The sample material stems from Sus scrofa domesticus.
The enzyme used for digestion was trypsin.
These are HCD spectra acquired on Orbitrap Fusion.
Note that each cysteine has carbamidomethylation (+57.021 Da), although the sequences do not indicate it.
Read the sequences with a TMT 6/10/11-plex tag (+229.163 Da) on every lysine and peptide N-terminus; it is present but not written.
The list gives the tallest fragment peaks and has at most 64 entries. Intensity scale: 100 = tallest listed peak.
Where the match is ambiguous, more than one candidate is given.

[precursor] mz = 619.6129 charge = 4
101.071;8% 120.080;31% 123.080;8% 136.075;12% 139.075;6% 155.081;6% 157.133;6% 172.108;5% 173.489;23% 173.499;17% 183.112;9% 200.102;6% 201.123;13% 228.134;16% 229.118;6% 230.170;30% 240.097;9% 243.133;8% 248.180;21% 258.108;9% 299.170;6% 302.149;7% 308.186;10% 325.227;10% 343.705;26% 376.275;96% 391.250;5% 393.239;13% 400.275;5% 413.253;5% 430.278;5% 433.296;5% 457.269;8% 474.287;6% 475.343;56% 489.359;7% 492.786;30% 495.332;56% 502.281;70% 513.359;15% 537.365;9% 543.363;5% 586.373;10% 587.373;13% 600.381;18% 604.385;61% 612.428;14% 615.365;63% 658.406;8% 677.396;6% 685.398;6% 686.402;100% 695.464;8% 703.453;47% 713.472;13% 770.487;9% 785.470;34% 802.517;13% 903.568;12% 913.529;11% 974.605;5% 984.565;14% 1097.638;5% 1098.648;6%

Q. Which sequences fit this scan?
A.
- SGQLAVQALEQFATVVEVK (near certain, 99%)

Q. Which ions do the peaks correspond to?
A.
- imm(Q), 101.071
- imm(F), 120.080
- internal-QA-28, 172.108
- internal-TV-18, 183.112
- internal-QA, 200.102
- internal-TV, 201.123
- internal-VQ, 228.134
- internal-VE, 229.118
- intact tag, 230.170
- internal-EQ-18, 240.097
- internal-LE, 243.133
- internal-EQ, 258.108
- internal-GQL, 299.170
- y1, 376.275
- a3, 474.287
- y2, 475.343
- b3, 502.281
- y3-18, 586.373
- a4, 587.373
- y3, 604.385
- b4, 615.365
- a5, 658.406
- b5, 686.402
- y4, 703.453
- b6, 785.470
- y5, 802.517
- y6, 903.568
- b7, 913.529
- y7, 974.605
- b8, 984.565